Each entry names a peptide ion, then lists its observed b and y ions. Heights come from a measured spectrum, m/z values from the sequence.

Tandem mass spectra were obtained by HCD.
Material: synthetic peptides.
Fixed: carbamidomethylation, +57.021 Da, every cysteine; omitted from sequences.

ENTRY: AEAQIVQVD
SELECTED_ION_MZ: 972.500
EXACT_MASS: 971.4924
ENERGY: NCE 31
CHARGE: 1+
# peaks
134.045; 8 [y1]
201.087; 51 [b2]
233.113; 2 [y2]
272.124; 33 [b3]
361.172; 9 [y3]
400.183; 100 [b4]
460.240; 4 [y4]
513.267; 76 [b5]
612.335; 35 [b6]
740.394; 16 [b7]
839.462; 7 [b8]

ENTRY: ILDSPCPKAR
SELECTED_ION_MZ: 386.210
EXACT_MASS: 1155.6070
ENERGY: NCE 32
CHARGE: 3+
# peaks
175.119; 12 [y1]
227.175; 5 [b2]
236.156; 2 [y4²⁺]
246.156; 5 [y2]
316.171; 14 [y5²⁺]
364.697; 62 [y6²⁺]
374.251; 3 [y3]
408.213; 31 [y7²⁺]
465.727; 10 [y8²⁺]
471.304; 100 [y4]
522.269; 4 [y9²⁺]
631.334; 28 [y5]
728.387; 47 [y6]
815.419; 12 [y7]
930.446; 7 [y8]

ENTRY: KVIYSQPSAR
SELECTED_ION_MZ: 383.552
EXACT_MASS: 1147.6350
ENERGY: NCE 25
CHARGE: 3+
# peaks
175.119; 5 [y1]
215.624; 22 [y4²⁺]
228.171; 1 [b2]
246.156; 3 [y2]
333.188; 13 [y3]
341.255; 11 [b3]
430.241; 100 [y4]
504.318; 15 [b4]
558.299; 1 [y5]
591.350; 7 [b5]
719.409; 3 [b6]

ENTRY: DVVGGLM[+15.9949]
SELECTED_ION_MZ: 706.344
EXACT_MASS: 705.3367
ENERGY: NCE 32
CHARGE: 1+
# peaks
166.053; 100 [y1]
215.103; 28 [b2]
279.137; 43 [y2]
314.171; 3 [b3]
336.159; 19 [y3]
393.180; 45 [y4]
428.214; 20 [b5]
492.249; 22 [y5]
541.298; 6 [b6]